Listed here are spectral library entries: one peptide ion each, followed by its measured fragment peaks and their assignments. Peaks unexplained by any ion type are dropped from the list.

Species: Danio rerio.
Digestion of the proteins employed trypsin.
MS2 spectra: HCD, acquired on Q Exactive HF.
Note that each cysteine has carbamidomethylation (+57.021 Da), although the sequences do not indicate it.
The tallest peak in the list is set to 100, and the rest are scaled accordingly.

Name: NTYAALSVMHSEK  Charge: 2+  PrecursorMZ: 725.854
(110.073, 13)[Imm-H] (129.103, 43)[y1-H2O] (130.087, 16)[y1-NH3]
(136.076, 100)[Imm-Y] (143.081, 10)[int(AA)] (147.113, 24)[y1]
(188.104, 52)[a2] (198.087, 21)[b2-H2O] (207.114, 10)[int(YA-CO)]
(216.098, 55)[b2] (235.109, 90)[int(YA)] (361.151, 24)[b3-H2O]
(379.161, 38)[b3] (500.245, 31)[y4] (631.285, 26)[y5]
(817.386, 65)[y7] (930.473, 59)[y8] (1001.511, 77)[y9]
(1072.549, 78)[y10] (1235.604, 35)[y11]
Reliability: 99%

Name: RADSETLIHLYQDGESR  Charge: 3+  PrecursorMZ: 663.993
(110.072, 100)[Imm-H] (136.076, 18)[Imm-Y] (158.093, 14)[y1-NH3]
(175.119, 32)[y1] (262.153, 26)[y2] (343.175, 13)[b3]
(448.220, 24)[y4] (512.266, 86)[b9++] (552.756, 51)[y9++]
(563.247, 13)[y5] (568.810, 28)[b10++] (642.281, 14)[b6-H2O]
(658.329, 16)[precursor-NH3+++] (660.301, 15)[b6] (691.310, 28)[y6]
(772.390, 15)[y13-NH3++] (773.386, 48)[b7] (854.363, 84)[y7]
(864.922, 12)[b15++] (886.465, 98)[b8] (967.454, 55)[y8]
(1104.518, 31)[y9]
Reliability: 99%

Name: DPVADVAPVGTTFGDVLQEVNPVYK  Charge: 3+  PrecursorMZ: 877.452
(120.081, 65)[Imm-F] (129.103, 31)[y1-H2O] (130.087, 28)[y1-NH3]
(136.076, 18)[Imm-Y] (147.113, 69)[y1] (213.088, 16)[b2]
(258.109, 16)[int(QE)] (310.176, 34)[y2] (312.155, 23)[b3]
(320.125, 16)[int(FGD)] (383.194, 43)[b4] (498.222, 36)[b5]
(506.299, 76)[y4] (597.289, 54)[b6] (620.343, 39)[y5]
(668.326, 100)[b7] (719.408, 36)[y6] (848.452, 60)[y7]
(864.437, 20)[b9] (959.481, 28)[y8-NH3] (976.512, 63)[y8]
(1022.504, 20)[b11] (1089.593, 70)[y9] (1105.550, 15)[b12-H2O]
(1360.696, 24)[y12] (1442.682, 20)[b15]
Reliability: 99%